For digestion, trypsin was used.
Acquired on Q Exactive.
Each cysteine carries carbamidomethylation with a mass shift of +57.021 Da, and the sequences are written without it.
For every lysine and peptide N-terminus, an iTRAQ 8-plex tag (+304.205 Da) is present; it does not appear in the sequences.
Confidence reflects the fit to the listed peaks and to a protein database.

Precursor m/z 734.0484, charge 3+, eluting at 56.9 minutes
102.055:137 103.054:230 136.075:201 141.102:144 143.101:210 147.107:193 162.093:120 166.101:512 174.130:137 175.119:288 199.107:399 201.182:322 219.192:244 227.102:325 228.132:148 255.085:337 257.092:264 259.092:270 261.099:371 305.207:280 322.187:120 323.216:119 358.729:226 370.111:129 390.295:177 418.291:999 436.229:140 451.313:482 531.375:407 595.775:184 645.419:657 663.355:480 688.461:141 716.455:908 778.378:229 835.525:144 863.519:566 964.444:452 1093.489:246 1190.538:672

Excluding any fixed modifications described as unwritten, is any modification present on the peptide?
None to report.

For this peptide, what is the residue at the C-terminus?
The residue is arginine (R).

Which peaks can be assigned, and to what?
y1 (175.12) | y2 (322.19) | y3 (436.23) | y5 (663.36) | y6 (778.38) | y8 (964.44) | y9 (1093.49) | y10 (1190.54) | y10++ (595.78) | b1 (418.29) | b2 (531.38) | b3 (645.42) | b4 (716.46) | b5 (863.52) | a1 (390.30) | a4 (688.46) | a5 (835.53) | internal PE-CO (199.11) | internal PE (227.10) | internal IN (228.13) | imm(E) (102.06)

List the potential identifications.
IINAFFPEGEDQVNFR (very strong, 99%)

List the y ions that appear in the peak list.
y1, y2, y3, y5, y6, y8, y9 and y10.

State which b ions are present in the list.
b1, b2, b3, b4 and b5.

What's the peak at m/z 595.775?
The signal at m/z 595.775 corresponds to y10++, namely the last 10 residues (PEGEDQVNFR), charge 2+.

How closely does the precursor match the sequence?
A theoretical m/z of 734.0495 puts the error at -1.5 ppm.